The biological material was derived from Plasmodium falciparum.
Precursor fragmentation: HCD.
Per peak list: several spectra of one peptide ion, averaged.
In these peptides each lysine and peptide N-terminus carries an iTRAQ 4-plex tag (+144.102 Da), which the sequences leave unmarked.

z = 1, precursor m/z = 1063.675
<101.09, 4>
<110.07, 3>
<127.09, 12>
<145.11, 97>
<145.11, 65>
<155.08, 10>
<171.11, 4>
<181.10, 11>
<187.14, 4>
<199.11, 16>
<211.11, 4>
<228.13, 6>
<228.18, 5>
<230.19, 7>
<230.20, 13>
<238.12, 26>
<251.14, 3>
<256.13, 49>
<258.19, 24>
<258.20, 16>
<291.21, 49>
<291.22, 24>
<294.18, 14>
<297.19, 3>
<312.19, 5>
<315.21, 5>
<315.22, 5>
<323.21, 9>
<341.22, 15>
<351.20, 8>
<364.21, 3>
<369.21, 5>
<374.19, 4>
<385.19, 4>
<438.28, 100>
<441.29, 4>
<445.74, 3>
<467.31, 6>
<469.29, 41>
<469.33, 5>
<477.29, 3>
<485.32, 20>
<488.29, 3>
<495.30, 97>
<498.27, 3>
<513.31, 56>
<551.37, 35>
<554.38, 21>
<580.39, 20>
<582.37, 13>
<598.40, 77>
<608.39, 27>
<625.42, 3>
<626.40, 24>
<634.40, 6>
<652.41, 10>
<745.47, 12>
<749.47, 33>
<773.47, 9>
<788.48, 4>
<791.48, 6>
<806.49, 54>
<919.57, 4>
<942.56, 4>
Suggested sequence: IGPTIFK (0.99)
Modifications: only the fixed ones | Bonds covered: 6 of 6 | Order taken from the database: none
Peak identities:
127.09: internal GP-CO
145.11: intact tag
155.08: internal GP
171.11: internal PT-CO
181.10: internal PT-H2O
199.11: internal PT
230.20: a1
238.12: internal GPT-H2O
256.13: internal GPT
258.19: b1
291.21: y1
294.18: internal PTI-H2O
312.19: internal PTI
315.21: b2
369.21: internal GPTI
438.28: y2
485.32: a4
495.30: b4-H2O
513.31: b4
551.37: y3
598.40: a5
608.39: b5-H2O
626.40: b5
634.40: y4-H2O
652.41: y4
745.47: a6
749.47: y5
773.47: b6
788.48: y6-H2O
806.49: y6